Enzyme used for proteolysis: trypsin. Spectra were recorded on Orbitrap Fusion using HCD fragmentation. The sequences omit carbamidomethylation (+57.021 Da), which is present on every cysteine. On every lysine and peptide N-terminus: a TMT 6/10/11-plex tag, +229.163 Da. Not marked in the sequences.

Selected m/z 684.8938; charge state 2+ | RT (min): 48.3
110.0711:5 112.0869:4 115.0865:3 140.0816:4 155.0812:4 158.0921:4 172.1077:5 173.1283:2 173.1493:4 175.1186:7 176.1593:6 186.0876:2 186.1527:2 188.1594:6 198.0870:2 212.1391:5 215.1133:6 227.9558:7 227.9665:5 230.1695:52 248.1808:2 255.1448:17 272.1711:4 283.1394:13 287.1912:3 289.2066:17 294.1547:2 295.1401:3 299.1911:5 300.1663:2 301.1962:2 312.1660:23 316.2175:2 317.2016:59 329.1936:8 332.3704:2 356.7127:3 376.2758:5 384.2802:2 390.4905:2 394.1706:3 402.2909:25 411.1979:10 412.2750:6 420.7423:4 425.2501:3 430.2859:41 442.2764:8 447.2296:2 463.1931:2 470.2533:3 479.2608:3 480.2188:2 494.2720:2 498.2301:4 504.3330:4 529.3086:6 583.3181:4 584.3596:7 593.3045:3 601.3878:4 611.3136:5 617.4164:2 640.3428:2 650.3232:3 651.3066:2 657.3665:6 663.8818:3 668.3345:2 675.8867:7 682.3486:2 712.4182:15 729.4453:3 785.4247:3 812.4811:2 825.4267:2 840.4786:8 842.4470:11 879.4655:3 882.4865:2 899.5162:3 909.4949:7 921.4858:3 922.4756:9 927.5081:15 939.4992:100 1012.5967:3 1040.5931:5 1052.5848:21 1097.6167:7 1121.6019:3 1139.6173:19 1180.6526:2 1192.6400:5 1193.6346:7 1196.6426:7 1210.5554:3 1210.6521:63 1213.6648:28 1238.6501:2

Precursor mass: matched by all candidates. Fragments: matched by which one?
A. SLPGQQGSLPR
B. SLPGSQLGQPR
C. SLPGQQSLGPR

C, that is, SLPGQQSLGPR. Matches (b and y ions) = 16 for A, 11 for B and 19 for C.

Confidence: firm
Explained peaks: 112.0869 imm(R-NH3), 155.0812 PG internal, 158.0921 y1-NH3+, 175.1186 y1+, 186.0876 GQ internal, 230.1695 whole tag, 255.1448 y2-NH3+, 272.1711 y2+, 283.1394 PGQ internal, 289.2066 a1+, 312.1660 y3-NH3+, 317.2016 b1+, 329.1936 y3+, 402.2909 a2+, 411.1979 PGQQ internal, 412.2750 b2-H2O+, 425.2501 y4-NH3+, 430.2859 b2+, 442.2764 y4+, 470.2533 y9++, 498.2301 PGQQS internal, 529.3086 y5+, 584.3596 b4+, 611.3136 PGQQSL internal, 640.3428 y6-NH3+, 657.3665 y6+, 675.8867 precursor-H2O++, 712.4182 b5+, 785.4247 y7+, 812.4811 a6+, 825.4267 y8-NH3+, 840.4786 b6+, 842.4470 y8+, 899.5162 a7+, 909.4949 b7-H2O+, 921.4858 y9-H2O+, 922.4756 y9-NH3+, 927.5081 b7+, 939.4992 y9+, 1012.5967 a8+, 1040.5931 b8+, 1052.5848 y10+, 1097.6167 b9+